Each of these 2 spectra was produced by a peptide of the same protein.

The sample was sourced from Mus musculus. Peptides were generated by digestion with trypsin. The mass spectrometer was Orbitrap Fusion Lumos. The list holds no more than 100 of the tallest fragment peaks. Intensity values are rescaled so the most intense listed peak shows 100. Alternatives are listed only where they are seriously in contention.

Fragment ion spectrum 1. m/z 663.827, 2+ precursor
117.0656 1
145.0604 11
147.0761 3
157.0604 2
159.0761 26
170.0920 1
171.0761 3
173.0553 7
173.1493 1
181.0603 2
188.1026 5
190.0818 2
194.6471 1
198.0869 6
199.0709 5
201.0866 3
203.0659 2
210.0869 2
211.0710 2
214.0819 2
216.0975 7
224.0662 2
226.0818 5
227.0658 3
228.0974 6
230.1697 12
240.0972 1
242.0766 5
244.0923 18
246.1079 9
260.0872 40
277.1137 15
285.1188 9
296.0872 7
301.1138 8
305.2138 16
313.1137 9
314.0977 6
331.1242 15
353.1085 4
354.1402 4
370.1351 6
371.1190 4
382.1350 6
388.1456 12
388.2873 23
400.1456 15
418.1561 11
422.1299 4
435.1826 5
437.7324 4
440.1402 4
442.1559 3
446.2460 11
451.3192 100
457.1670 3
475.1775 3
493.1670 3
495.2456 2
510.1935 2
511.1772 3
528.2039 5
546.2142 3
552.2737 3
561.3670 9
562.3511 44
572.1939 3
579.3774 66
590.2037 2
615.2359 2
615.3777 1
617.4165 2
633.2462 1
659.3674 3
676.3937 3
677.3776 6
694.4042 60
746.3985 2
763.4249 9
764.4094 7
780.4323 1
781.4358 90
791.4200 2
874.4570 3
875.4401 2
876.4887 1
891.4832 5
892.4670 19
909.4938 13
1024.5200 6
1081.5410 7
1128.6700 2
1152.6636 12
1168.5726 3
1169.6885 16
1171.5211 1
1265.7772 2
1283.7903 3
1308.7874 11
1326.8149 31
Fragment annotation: 451.3192: y1 | 579.3774: y2 | 694.4042: y3 | 781.4358: y4 | 909.4938: y5 | 1024.5200: y6 | 1081.5410: y7 | 1168.5726: y8 | 159.0761: b2 | 246.1079: b3 | 418.1561: b5 | 546.2142: b6 | 633.2462: b7 | 561.3670: y2-H2O | 562.3511: y2-NH3 | 676.3937: y3-H2O | 677.3776: y3-NH3 | 763.4249: y4-H2O | 764.4094: y4-NH3 | 891.4832: y5-H2O | 892.4670: y5-NH3 | 446.2460: y5-H2O++ | 228.0974: b3-H2O | 285.1188: b4-H2O | 400.1456: b5-H2O | 528.2039: b6-H2O | 615.2359: b7-H2O | 117.0656: int(SG-CO) | 145.0604: int(SG) | 173.0553: int(GD) | 188.1026: int(QS-CO) | 198.0869: int(QS-H2O) | 203.0659: int(SD) | 216.0975: int(QS) | 242.0766: int(SGD-H2O) | 244.0923: int(DQ) | 260.0872: int(SGD) | 301.1138: int(GDQ) | 313.1137: int(DQS-H2O) | 331.1242: int(DQS) | 388.1456: int(SGDQ) | 305.2138: cleaved tag
Plausible peptides:
1) SASGDQSDQK[TMTpro]: almost certain, 99%

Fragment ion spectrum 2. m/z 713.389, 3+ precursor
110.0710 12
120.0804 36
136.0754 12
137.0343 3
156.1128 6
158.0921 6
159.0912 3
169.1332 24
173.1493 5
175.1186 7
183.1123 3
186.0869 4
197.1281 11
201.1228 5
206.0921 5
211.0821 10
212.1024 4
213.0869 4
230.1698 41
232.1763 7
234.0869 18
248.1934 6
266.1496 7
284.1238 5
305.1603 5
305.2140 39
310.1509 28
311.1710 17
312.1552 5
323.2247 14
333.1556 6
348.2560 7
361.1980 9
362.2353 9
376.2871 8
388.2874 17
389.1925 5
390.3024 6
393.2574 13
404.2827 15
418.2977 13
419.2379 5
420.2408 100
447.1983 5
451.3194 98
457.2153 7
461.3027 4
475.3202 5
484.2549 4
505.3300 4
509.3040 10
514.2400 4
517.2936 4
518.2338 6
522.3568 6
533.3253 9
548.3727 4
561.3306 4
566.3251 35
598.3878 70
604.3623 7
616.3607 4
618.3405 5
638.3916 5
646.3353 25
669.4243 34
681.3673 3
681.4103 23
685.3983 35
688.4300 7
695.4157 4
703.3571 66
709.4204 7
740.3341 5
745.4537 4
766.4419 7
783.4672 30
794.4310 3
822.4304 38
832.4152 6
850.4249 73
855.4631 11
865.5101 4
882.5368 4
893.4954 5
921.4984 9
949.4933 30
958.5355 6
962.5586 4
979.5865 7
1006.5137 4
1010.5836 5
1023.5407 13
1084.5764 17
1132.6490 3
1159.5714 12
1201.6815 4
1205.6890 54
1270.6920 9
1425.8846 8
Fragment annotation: 451.3194: y1 | 598.3878: y2 | 669.4243: y3 | 783.4672: y4 | 882.5368: y5 | 979.5865: y6 | 1132.6490: y7 | 420.2408: b1 | 517.2936: b2 | 646.3353: b3 | 703.3571: b4 | 850.4249: b5 | 949.4933: b6 | 1006.5137: b7 | 1159.5714: b8 | 766.4419: y4-NH3 | 865.5101: y5-NH3 | 962.5586: y6-NH3 | 832.4152: b5-H2O | 618.3405: a3 | 822.4304: a5 | 921.4984: a6 | 158.0921: int(NA-CO) | 169.1332: int(PV-CO) | 186.0869: int(NA) | 197.1281: int(PV) | 211.0821: int(GH[Oxidation]) | 284.1238: int(PEG) | 310.1509: int(VGH[Oxidation]) | 311.1710: int(PVN) | 333.1556: int(NAF) | 457.2153: int(FVGH[Oxidation]) | 110.0710: immonium H | 120.0804: immonium F | 305.2140: cleaved tag
Plausible peptides:
1) [TMTpro]-DPEGFVGH[Oxidation]PVNAFK[TMTpro]: highly likely, 90%

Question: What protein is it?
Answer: Prolyl 4-hydroxylase subunit alpha-1 (P4ha1, Q60715).

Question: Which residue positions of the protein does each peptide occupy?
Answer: DPEGFVGHPVNAFK (73-86), SASGDQSDQK (261-270).

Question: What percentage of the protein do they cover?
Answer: Residues covered: 24; residues in the protein: 534; coverage: 4%.